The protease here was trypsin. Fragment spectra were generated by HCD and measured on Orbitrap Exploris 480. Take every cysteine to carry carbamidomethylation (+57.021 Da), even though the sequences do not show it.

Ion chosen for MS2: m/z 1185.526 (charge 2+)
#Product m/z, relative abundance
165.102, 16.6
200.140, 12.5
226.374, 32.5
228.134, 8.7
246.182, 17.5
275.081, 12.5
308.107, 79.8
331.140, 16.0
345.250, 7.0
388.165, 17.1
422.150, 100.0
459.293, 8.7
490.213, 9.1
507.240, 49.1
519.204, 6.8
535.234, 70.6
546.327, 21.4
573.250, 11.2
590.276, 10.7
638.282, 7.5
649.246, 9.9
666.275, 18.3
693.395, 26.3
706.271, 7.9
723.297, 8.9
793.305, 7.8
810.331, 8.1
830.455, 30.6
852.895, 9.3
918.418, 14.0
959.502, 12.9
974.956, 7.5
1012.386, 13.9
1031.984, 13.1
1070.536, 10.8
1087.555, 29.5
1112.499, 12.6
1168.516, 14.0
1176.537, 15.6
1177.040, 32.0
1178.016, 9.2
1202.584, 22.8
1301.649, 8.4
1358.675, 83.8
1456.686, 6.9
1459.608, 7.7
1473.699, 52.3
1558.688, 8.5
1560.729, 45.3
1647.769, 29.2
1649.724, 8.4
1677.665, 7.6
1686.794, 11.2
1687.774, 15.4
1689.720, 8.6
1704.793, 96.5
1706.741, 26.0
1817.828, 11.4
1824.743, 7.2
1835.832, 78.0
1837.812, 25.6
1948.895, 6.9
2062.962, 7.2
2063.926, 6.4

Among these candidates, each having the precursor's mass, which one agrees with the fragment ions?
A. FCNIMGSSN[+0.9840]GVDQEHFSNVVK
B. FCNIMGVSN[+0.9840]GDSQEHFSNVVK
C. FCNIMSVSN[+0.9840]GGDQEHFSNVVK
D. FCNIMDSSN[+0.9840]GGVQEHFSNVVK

FCNIMGSSN[+0.9840]GVDQEHFSNVVK, option A.

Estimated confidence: 99%
Annotated peaks: 200.14 (internal-NI-CO), 228.13 (internal-NI), 246.18 (y2), 275.08 (internal-CN), 308.11 (b2), 345.25 (y3), 388.17 (internal-CNI), 422.15 (b3), 459.29 (y4), 507.24 (a4), 519.20 (internal-CNIM), 535.23 (b4), 546.33 (y5), 638.28 (a5), 649.25 (b5-NH3), 666.28 (b5), 693.40 (y6), 706.27 (b6-NH3), 723.30 (b6), 793.31 (b7-NH3), 810.33 (b7), 830.46 (y7), 852.90 (y16^2), 918.42 (y17^2), 959.50 (y8), 974.96 (y18^2), 1012.39 (b9), 1031.98 (y19^2), 1070.54 (y9-NH3), 1087.56 (y9), 1176.54 (precursor-H2O^2), 1177.04 (precursor-H2O^2 13C), 1202.58 (y10), 1301.65 (y11), 1358.68 (y12), 1456.69 (y13-NH3), 1473.70 (y13), 1560.73 (y14), 1647.77 (y15), 1677.67 (b15), 1687.77 (y16-NH3), 1704.79 (y16), 1817.83 (y17-H2O), 1824.74 (b16), 1835.83 (y17), 1948.90 (y18), 2062.96 (y19)